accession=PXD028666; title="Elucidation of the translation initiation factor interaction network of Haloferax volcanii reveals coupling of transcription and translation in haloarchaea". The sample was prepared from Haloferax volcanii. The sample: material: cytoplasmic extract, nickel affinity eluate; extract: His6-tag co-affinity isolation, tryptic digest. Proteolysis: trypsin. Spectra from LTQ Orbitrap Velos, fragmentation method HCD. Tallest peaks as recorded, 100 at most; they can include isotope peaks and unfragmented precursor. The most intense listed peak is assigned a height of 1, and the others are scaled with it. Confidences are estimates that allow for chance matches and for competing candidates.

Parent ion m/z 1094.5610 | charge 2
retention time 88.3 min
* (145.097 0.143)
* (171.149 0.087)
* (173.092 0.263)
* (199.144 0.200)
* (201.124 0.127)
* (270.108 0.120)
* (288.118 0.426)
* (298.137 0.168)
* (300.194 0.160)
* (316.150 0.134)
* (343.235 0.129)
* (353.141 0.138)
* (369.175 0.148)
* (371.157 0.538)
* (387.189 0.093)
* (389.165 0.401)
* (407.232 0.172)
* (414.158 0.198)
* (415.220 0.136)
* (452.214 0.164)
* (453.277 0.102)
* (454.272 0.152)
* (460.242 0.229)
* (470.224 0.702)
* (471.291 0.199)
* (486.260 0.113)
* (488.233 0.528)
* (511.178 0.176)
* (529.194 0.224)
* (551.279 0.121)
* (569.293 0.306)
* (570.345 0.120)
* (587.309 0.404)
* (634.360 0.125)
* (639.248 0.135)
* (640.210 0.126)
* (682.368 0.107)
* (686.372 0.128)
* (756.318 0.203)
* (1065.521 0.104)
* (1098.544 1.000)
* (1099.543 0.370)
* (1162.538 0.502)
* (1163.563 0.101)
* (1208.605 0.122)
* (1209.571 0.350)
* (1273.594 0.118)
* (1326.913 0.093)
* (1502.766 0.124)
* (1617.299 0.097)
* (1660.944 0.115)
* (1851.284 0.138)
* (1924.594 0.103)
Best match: TADTVVVLVQPGSGDDVQM[Oxidation]LK (very likely, 90%)
Modified residues: oxidation on M19
Molecular formula: C93H158N24O34S
Mass error: -0.8 ppm
Share of listed intensity explained: 70%
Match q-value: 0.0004
From protein: Methylmalonyl Co-A mutase-associated GTPase MeaB (meaB, A0A558G8S4)
Taxon: Haloferax volcanii
Precursor neutral mass: 2187.107 Da
Order not fixed by the main ion series: T1-A2, L8-Q10, P11-D16, V17-Q18, M19-K21
Fragment matches:
mz,ion
1098.544,y11-CH4SO
470.224,b5-H2O
371.157,b4-H2O
488.233,b5
1162.538,y11
288.118,b3
587.309,b6
389.165,b4
1099.543,y11-CH4SO M+1
569.293,b6-H2O
173.092,b2
460.242,a5
199.144,int VV
471.291,y4-CH4SO
407.232,y3
298.137,int DTV-H2O
300.194,int TVV
145.097,a2
415.220,int DTVV
316.150,int DTV
343.235,y3-CH4SO
686.372,b7
201.124,int TV
634.360,y5
1502.766,y14
270.108,b3-H2O
1273.594,y12-NH3
387.189,int ADTV
171.149,int VV-CO